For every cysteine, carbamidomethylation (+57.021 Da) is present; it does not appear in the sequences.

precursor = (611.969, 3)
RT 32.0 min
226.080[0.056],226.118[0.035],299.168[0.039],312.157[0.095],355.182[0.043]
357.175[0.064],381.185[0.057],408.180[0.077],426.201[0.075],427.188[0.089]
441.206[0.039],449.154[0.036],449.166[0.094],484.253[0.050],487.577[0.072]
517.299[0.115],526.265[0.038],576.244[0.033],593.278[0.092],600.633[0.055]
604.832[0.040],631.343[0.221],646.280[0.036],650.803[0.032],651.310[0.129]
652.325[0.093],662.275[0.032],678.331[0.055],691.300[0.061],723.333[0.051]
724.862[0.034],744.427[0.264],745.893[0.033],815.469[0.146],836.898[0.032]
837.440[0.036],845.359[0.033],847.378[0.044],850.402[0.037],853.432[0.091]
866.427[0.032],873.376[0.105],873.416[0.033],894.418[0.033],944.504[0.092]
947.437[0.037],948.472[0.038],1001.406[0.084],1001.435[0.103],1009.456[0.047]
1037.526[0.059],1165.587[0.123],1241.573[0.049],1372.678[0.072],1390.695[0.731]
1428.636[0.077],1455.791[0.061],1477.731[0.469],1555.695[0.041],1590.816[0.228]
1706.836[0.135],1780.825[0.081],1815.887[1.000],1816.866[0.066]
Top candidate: QDISPQQAEALNEQLK + a sodium ion in place of a proton (+21.982 Da) (site open), strong, 90%
Protein: Small ribosomal subunit protein bS6 (rpsF, B8GVN6) | Protein positions: 12-27 | Taxon: Caulobacter vibrioides
Ion assignments:
ion	m/z
y4	517.299
y5	631.343
y6	744.427
y7	815.469
y9	1037.526
y10	1165.587
y12	1390.695
y13	1477.731
y14	1590.816
y15^2	853.432
b3	357.175
y8-18	948.472
y12-18	1372.678
b2-18	226.080
b4-18	426.201
b4-17	427.188
b6-18	651.310
b8-18	850.402
b9-18	1001.435
b13-18	1428.636
internal PQ	226.118
internal PQQAE(na)	576.244

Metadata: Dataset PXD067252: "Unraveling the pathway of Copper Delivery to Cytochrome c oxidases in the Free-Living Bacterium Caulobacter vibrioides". The sample comes from Caulobacter vibrioides NA1000. Washed cell pellets lysed by pressure disruption with 0.01% SDS; FASP with DTT/iodoacetamide and overnight trypsin digestion; nanoElute C18 25 cm nano-LC coupled to timsTOF Pro, DDA-PASEF, Mascot search. Sample details: strain: NA1000; material: whole cells. The digest was prepared with trypsin. Measured on timsTOF Pro.